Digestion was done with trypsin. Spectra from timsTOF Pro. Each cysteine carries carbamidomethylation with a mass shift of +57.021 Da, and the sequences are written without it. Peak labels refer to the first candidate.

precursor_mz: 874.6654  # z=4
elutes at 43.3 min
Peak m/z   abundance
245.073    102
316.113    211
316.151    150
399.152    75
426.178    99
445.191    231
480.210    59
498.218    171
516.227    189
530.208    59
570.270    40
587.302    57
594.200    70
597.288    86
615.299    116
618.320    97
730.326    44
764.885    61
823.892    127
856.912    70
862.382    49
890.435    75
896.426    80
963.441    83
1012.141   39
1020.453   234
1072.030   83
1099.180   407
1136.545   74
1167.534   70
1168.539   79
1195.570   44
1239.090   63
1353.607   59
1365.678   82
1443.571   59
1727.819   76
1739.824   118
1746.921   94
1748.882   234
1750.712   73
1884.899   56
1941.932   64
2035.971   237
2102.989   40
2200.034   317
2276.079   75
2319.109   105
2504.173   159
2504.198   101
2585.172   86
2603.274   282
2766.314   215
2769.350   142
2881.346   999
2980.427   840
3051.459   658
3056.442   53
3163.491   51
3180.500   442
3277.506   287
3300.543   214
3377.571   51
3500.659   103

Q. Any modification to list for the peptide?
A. None to report.

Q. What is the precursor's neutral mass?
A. 3494.632 Da = 4 × (m/z − 1.00728).

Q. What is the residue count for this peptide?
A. 30 amino acid residues.

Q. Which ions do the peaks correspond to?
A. 618.32: y5; 862.38: y7; 963.44: y8; 1020.45: y9; 1167.53: y10; 1353.61: y11; 2319.11: y19; 1195.57: y20 2+; 2504.20: y21; 2603.27: y22; 2766.31: y23; 2881.35: y24; 2980.43: y25; 3051.46: y26; 3180.50: y27; 1099.18: y28 3+; 316.15: b3; 445.19: b4; 516.23: b5; 615.30: b6; 730.33: b7; 1072.03: b19 2+; 3163.49: y27-NH3; 3277.51: y28-H2O; 3377.57: y29-NH3; 498.22: b5-H2O; 597.29: b6-H2O; 587.30: a6; 316.11: internal DEA; 1168.54: y10 13C

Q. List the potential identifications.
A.
1. TVDEAVDYVNAHDRPLALYWFGTDEAEKDR | 99%

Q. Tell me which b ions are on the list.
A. b3, b4, b5, b6, b7 and b19.

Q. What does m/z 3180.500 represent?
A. m/z 3180.500 is assigned as y27, that is, the last 27 residues (EAVDYVNAHDRPLALYWFGTDEAEKDR), charge 1+.

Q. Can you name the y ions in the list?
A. y5, y7, y8, y9, y10, y11, y19, y20, y21, y22, y23, y24, y25, y26, y27 and y28.